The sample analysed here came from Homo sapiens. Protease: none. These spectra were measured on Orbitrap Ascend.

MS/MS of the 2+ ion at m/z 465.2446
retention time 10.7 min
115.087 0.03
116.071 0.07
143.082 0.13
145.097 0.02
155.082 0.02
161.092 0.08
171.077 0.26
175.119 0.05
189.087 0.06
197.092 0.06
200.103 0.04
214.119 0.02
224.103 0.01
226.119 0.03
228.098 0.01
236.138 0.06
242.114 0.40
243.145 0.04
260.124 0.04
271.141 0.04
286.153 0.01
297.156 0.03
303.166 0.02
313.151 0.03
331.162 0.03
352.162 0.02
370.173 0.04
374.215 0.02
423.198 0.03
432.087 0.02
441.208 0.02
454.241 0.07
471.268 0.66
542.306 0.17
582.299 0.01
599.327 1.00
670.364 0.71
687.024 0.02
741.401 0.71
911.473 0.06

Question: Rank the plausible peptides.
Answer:
* STAAGAPAQR 99%

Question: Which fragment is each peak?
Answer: 115.087: int(AA-CO) | 143.082: int(AA) | 161.092: a2+ | 171.077: b2-H2O+ | 175.119: y1+ | 189.087: b2+ | 200.103: int(AQ) | 226.119: int(GAP) | 242.114: b3-H2O+ | 260.124: b3+ | 271.141: int(AAGA) | 286.153: y2-NH3+ | 297.156: int(PAQ) | 303.166: a4+ | 313.151: b4-H2O+ | 331.162: b4+ | 370.173: b5-H2O+ | 374.215: y3+ | 441.208: b6-H2O+ | 454.241: y4-NH3+ | 471.268: y4+ | 542.306: y5+ | 582.299: y6-NH3+ | 599.327: y6+ | 670.364: y7+ | 741.401: y8+

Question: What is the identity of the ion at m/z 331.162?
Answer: The ion observed at m/z 331.162 is b4+. It represents the first 4 residues (STAA), charge 1+.

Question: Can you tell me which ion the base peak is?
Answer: m/z 599.327: y6+, the last 6 residues (GAPAQR), charge 1+.